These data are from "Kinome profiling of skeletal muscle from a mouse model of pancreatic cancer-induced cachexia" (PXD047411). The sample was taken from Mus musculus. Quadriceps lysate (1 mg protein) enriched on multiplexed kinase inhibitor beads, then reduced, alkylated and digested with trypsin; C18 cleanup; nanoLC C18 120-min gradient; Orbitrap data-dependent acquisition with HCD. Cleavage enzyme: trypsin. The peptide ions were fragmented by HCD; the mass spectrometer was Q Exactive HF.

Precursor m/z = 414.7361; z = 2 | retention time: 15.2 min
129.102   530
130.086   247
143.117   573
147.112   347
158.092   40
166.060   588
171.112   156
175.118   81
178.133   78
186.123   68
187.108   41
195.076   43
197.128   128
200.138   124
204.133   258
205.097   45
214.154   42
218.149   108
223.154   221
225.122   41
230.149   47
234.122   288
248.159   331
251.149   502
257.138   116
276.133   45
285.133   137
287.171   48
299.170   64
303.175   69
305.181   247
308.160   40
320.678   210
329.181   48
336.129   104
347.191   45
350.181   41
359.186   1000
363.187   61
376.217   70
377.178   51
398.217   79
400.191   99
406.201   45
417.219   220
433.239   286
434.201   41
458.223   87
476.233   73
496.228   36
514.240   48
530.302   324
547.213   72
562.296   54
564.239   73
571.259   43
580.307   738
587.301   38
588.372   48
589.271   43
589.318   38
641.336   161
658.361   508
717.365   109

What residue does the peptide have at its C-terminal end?
Arginine (R)

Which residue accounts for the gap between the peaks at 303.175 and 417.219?
The spacing of 114.044 matches asparagine (N), whose residue mass is 114.043.

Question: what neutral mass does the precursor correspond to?
827.458 Da. Working: subtract the proton mass 1.00728 from the m/z, then multiply by 2.

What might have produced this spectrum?
  AVQLNGAR (prob. 98%)

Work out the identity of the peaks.
143.117 (a2) | 658.361 (y6) | 530.302 (y5) | 417.219 (y4) | 641.336 (y6-NH3) | 171.112 (b2) | 257.138 (y5-NH3^2) | 400.191 (y4-NH3) | 175.118 (y1) | 303.175 (y3) | 299.170 (b3) | 158.092 (y1-NH3)